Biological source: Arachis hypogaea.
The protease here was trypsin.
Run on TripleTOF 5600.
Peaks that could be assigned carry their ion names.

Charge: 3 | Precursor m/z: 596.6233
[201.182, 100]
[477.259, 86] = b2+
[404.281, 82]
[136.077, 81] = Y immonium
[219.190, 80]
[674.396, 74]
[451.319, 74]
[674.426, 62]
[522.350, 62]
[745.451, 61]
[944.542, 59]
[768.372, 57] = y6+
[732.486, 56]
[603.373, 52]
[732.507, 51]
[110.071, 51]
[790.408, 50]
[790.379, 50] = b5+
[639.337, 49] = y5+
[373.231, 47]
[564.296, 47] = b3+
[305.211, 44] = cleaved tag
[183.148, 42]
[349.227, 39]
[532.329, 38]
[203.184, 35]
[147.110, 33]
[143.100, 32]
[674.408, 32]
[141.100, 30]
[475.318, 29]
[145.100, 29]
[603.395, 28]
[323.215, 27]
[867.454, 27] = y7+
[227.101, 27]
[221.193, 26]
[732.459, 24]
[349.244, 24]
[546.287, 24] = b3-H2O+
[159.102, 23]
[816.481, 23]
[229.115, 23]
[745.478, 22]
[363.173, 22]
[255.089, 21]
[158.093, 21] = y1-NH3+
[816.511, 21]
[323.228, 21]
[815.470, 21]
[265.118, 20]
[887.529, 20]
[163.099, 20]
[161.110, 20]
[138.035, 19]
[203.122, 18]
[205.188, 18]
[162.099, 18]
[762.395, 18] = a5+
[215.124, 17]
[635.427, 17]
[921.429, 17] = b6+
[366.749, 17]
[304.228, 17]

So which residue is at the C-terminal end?
R = arginine.

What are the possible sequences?
#1 [+304.2054]-GDSPEMVEYIGMR (secure)

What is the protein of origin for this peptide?
NADH:ubiquinone oxidoreductase intermediate-associated protein 30 domain-containing protein (Ahy_B10g106561, A0A444XBU1), residues 220 to 232.

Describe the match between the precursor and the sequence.
Theoretical m/z 596.6252; mass error -3.1 ppm.

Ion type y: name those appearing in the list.
y5, y6 and y7.